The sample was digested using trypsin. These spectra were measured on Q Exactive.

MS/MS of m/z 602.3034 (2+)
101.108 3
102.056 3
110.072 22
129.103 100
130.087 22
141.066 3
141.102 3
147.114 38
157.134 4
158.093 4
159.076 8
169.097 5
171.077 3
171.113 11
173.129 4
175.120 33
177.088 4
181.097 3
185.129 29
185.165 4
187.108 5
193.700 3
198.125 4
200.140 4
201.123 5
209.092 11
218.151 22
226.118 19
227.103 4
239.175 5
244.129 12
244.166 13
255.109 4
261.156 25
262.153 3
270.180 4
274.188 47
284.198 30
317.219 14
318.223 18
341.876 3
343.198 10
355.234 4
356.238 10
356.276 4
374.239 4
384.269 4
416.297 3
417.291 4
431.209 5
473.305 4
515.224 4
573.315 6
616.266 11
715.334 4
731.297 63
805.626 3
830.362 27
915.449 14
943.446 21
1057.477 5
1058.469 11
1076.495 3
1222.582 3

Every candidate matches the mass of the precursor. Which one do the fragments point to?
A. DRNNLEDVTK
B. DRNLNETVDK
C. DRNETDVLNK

DRNETDVLNK, candidate C.

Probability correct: 99%
Peak annotations:
m/z 147.114: y1
m/z 261.156: y2
m/z 374.239: y3
m/z 473.305: y4
m/z 515.224: b4
m/z 616.266: b5
m/z 731.297: b6
m/z 830.362: b7
m/z 943.446: b8
m/z 1057.477: b9
m/z 129.103: y1-H2O
m/z 130.087: y1-NH3
m/z 244.129: y2-NH3
m/z 915.449: y8-NH3
m/z 255.109: b2-NH3
m/z 101.108: immonium K
m/z 102.056: immonium E